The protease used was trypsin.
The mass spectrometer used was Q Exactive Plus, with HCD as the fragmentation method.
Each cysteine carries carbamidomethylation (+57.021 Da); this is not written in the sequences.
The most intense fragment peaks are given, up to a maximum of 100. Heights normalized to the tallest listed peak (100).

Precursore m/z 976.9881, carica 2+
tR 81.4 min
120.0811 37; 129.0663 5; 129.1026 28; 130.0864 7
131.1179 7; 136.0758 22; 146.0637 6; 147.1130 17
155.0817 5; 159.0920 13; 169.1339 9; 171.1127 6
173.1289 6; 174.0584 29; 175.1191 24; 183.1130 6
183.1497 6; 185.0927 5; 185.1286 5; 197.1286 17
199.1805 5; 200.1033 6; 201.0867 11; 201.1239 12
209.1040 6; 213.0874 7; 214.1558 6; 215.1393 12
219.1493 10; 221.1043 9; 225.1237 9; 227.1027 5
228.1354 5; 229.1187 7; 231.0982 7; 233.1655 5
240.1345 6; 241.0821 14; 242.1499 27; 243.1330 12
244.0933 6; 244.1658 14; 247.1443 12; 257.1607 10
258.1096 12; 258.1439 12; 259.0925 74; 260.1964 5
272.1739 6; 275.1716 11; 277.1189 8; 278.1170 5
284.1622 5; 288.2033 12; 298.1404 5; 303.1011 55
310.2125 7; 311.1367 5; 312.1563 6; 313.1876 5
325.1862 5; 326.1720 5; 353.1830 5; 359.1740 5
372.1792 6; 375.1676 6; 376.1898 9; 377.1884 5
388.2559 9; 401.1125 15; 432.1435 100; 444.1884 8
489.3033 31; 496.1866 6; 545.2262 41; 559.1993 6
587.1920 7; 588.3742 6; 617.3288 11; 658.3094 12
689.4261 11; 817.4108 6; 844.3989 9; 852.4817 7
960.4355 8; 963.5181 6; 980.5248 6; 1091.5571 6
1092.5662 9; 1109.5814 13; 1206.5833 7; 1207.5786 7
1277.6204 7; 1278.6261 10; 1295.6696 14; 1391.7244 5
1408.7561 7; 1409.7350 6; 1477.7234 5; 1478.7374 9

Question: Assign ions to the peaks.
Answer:
m/z 147.1130: y1 +K
m/z 275.1716: y2 +Q
m/z 388.2559: y3 +L
m/z 489.3033: y4 +T
m/z 588.3742: y5 +V
m/z 689.4261: y6 +T
m/z 852.4817: y7 +Y
m/z 980.5248: y8 +Q
m/z 1109.5814: y9 +E
m/z 1295.6696: y10 +W
m/z 1408.7561: y11 +I
m/z 174.0584: b1 +(ac)-M
m/z 303.1011: b2 +E
m/z 432.1435: b3 +E
m/z 545.2262: b4 +L
m/z 658.3094: b5 +I
m/z 844.3989: b6 +W
m/z 129.1026: y1-H2O
m/z 130.0864: y1-NH3
m/z 257.1607: y2-H2O
m/z 258.1439: y2-NH3
m/z 963.5181: y8-NH3
m/z 1091.5571: y9-H2O
m/z 1092.5662: y9-NH3
m/z 1278.6261: y10-NH3
m/z 1391.7244: y11-NH3
m/z 146.0637: a1
m/z 173.1289: int. TV-CO
m/z 183.1130: int. TV-H2O
m/z 197.1286: int. TL-H2O
m/z 201.1239: int. TV
m/z 214.1558: int. LQ-CO
m/z 215.1393: int. TL
m/z 225.1237: int. EL-H2O
m/z 231.0982: int. EE-CO
m/z 241.0821: int. EE-H2O
m/z 242.1499: int. LQ
m/z 243.1330: int. EL
m/z 258.1096: int. EQ
m/z 259.0925: int. EE
m/z 372.1792: int. EEL
m/z 444.1884: int. WEQ
m/z 136.0758: imm(Y)
m/z 159.0920: imm(W)

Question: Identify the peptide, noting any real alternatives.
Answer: (ac)-MEELIWEQYTVTLQK, 99%

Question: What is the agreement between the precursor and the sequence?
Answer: A theoretical m/z of 976.9873 puts the error at +0.8 ppm.

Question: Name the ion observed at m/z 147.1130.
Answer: The signal at m/z 147.1130 corresponds to y1, namely the last residue (K), charge 1+.

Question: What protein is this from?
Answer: Tight junction protein 2 (TJP2, Q9UDY2), residues 24 to 38.

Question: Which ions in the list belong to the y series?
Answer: y1, y2, y3, y4, y5, y6, y7, y8, y9, y10 and y11.